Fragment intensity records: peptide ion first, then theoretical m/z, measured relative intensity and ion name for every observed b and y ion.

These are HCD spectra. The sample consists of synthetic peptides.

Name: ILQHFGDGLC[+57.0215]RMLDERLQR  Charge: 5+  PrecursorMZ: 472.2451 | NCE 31
175.119=5 [y1] 227.175=4 [b2] 286.685=7 [y4²⁺] 351.206=100 [y5²⁺]
416.262=3 [y3] 516.270=16 [y12³⁺] 530.782=1 [y8²⁺] 554.612=1 [y13³⁺]
573.619=13 [y14³⁺] 622.642=26 [y15³⁺] 668.328=17 [y16³⁺] 701.405=1 [y5]
773.901=2 [y12²⁺] 859.925=2 [y14²⁺] 933.459=1 [y15²⁺]

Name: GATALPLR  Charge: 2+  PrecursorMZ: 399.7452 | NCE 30
129.066=7 [b2] 175.119=20 [y1] 230.114=8 [b3] 249.674=3 [y4²⁺]
288.203=2 [y2] 301.151=4 [b4] 385.256=100 [y3] 498.340=59 [y4]
569.377=49 [y5] 670.425=24 [y6]

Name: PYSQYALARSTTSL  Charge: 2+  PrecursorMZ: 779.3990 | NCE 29
132.102=4 [y1] 219.134=18 [y2] 261.123=89 [b2] 320.182=6 [y3]
348.155=45 [b3] 421.229=1 [y4] 476.214=34 [b4] 508.261=2 [y5]
525.772=4 [b9²⁺] 569.288=4 [b10²⁺] 605.825=3 [y11²⁺] 619.812=6 [b11²⁺]
639.277=17 [b5] 664.362=23 [y6] 670.336=7 [b12²⁺] 710.314=11 [b6]
713.852=7 [b13²⁺] 730.873=1 [y13²⁺] 735.400=45 [y7] 823.398=5 [b7]
848.484=42 [y8] 894.436=3 [b8] 919.521=76 [y9] 1050.537=5 [b9]
1082.584=62 [y10] 1137.569=2 [b10] 1210.643=27 [y11] 1238.616=5 [b11]
1297.675=100 [y12] 1339.664=4 [b12] 1460.738=25 [y13]

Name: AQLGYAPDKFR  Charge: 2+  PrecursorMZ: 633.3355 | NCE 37
175.119=20 [y1] 200.103=100 [b2] 313.187=6 [b3] 322.187=7 [y2]
331.685=9 [y5²⁺] 367.203=6 [y6²⁺] 370.208=3 [b4] 448.735=2 [y7²⁺]
450.282=62 [y3] 477.246=6 [y8²⁺] 533.788=5 [y9²⁺] 565.309=6 [y4]
662.362=70 [y5] 733.399=42 [y6] 896.462=23 [y7] 953.484=87 [y8]
1066.568=62 [y9]

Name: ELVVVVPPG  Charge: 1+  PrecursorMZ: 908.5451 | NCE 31
173.092=20 [y2] 243.134=10 [b2] 270.145=100 [y3] 342.202=28 [b3]
369.213=4 [y4] 441.271=66 [b4] 540.339=39 [b5] 639.408=3 [b6]

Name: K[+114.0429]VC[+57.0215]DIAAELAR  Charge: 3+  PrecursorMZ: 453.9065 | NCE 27
175.119=10 [y1] 244.645=1 [y4²⁺] 246.156=13 [y2] 251.626=1 [b3²⁺]
280.164=5 [y5²⁺] 309.139=6 [b4²⁺] 315.682=3 [y6²⁺] 342.214=12 [b2]
359.240=35 [y3] 365.681=4 [b5²⁺] 401.200=4 [b6²⁺] 488.283=55 [y4]
502.244=6 [b3] 559.320=100 [y5] 617.271=57 [b4] 630.357=69 [y6]
730.355=45 [b5] 743.441=2 [y7] 801.392=19 [b6] 858.468=1 [y8]
872.429=5 [b7] 1001.472=3 [b8]

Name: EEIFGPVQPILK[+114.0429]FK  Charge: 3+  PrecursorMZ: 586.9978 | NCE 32
147.113=2 [y1] 259.092=16 [b2] 294.181=7 [y2] 372.177=7 [b3]
430.274=20 [y6²⁺] 519.245=2 [b4] 536.319=19 [y3] 576.266=23 [b5]
592.364=6 [y9²⁺] 620.874=5 [y10²⁺] 649.403=31 [y4] 673.319=8 [b6]
694.408=3 [y11²⁺] 762.487=9 [y5] 772.388=6 [b7] 859.540=100 [y6]
900.446=2 [b8] 987.599=4 [y7] 1086.667=1 [y8]

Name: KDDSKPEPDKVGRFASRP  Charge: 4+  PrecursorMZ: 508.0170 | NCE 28
359.156=8 [b3] 400.693=8 [b7²⁺] 410.563=33 [y11³⁺] 485.928=25 [y13³⁺]
509.301=25 [y9²⁺] 557.637=17 [y15³⁺] 574.283=8 [b5] 595.980=17 [y16³⁺]
615.341=83 [y11²⁺] 634.322=100 [y17³⁺] 728.389=50 [y13²⁺]

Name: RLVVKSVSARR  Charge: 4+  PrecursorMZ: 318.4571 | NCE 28
175.119=12 [y1] 245.148=5 [y4²⁺] 268.500=2 [y7³⁺] 270.192=23 [b2]
294.682=9 [y5²⁺] 301.523=2 [y8³⁺] 314.203=4 [b9³⁺] 338.198=100 [y6²⁺]
342.232=2 [b6²⁺] 369.261=48 [b3] 372.240=1 [y10³⁺] 402.246=61 [y7²⁺]
451.780=12 [y8²⁺] 468.329=12 [b4] 489.289=4 [y4] 675.390=2 [y6]

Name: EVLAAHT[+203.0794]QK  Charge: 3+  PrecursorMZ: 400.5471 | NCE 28
138.089=82 [y2²⁺] 147.113=88 [y1] 229.118=100 [b2] 275.171=47 [y2]
358.682=25 [y4²⁺] 394.201=35 [y5²⁺] 429.719=73 [y6²⁺] 486.261=38 [y7²⁺]
527.264=25 [b8²⁺]

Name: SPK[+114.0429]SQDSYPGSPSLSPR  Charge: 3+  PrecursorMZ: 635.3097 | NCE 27
185.092=3 [b2] 214.119=2 [b3²⁺] 272.172=2 [y2] 328.690=21 [y6²⁺]
359.204=4 [y3] 372.206=5 [y7²⁺] 379.177=1 [b6²⁺] 422.693=4 [b7²⁺]
427.230=4 [b3] 449.243=100 [y9²⁺] 472.288=5 [y4] 504.225=2 [b8²⁺]
514.262=2 [b4] 530.775=4 [y10²⁺] 559.320=9 [y5] 624.778=2 [b11²⁺]
642.321=2 [b5] 656.373=57 [y6] 739.350=2 [y14²⁺] 743.405=11 [y7]
757.348=6 [b6] 800.426=27 [y8] 844.380=17 [b7] 897.479=84 [y9]
1007.443=45 [b8] 1060.542=1 [y10] 1161.517=1 [b10] 1248.549=4 [b11]